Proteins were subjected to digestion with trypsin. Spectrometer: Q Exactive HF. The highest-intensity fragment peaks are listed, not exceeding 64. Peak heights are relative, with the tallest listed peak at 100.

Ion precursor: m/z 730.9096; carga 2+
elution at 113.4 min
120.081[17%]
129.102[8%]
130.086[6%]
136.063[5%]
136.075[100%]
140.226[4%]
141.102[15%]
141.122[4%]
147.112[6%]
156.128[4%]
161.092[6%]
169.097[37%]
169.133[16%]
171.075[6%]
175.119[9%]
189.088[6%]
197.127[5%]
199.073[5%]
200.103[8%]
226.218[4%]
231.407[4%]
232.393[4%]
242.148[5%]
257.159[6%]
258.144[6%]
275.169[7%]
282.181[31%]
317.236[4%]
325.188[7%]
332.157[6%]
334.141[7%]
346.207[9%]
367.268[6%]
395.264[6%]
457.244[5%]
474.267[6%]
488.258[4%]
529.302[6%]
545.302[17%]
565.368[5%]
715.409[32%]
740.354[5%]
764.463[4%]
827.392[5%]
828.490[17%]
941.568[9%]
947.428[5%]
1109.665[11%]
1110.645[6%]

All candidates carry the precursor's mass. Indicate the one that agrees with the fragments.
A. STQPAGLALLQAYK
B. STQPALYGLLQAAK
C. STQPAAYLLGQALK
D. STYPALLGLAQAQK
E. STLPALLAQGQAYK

D fits best.

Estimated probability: 99%
What each peak is: 136.075 imm(Y) | 169.097 PA internal | 715.409 y7 | 282.181 PAL internal | 545.302 y5 | 828.490 y8 | 141.102 PA-CO internal | 1109.665 y11 | 346.207 y3 | 941.568 y9 | 200.103 AQ internal | 129.102 y1-H2O | 275.169 y2 | 334.141 b3-H2O | 258.144 y2-NH3 | 395.264 PALL internal | 147.112 y1 | 257.159 y2-H2O | 332.157 YPA internal | 189.088 b2 | 161.092 a2 | 130.086 y1-NH3 | 171.075 b2-H2O | 474.267 y4 | 565.368 PALLGL internal | 457.244 y4-NH3 | 242.148 GLA internal